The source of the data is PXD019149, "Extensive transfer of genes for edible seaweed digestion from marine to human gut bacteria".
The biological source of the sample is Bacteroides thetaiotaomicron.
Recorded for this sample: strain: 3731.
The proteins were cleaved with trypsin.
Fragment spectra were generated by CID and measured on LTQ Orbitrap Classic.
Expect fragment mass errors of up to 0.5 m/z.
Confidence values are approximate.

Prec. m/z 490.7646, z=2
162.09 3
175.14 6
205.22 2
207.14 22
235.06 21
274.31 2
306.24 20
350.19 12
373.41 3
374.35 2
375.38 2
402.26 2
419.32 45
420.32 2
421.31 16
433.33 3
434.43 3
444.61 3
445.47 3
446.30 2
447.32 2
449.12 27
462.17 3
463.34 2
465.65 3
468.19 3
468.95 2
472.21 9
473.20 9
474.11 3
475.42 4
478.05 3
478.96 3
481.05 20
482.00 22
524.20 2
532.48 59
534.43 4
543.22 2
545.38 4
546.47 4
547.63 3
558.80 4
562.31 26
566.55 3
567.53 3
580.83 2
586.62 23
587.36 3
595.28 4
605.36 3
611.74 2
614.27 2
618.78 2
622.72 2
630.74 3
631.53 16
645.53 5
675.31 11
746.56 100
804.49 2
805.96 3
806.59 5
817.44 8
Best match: YADVLLMR, confident, 99%
PTMs: none
Formula: C44H73N11O12S
Theoretical neutral mass: 979.5161 Da
Error: -1.5 ppm
Intensity explained: 70%
Precursor neutral mass: 979.515 Da
Identified fragments:
m/z 175.14: y1
m/z 306.24: y2
m/z 419.32: y3
m/z 532.48: y4
m/z 631.53: y5
m/z 746.56: y6
m/z 817.44: y7
m/z 235.06: b2
m/z 350.19: b3
m/z 449.12: b4
m/z 562.31: b5
m/z 675.31: b6
m/z 806.59: b7
m/z 207.14: a2
m/z 421.31: a4
m/z 482.00: prec-H2O^2
m/z 420.32: y3+i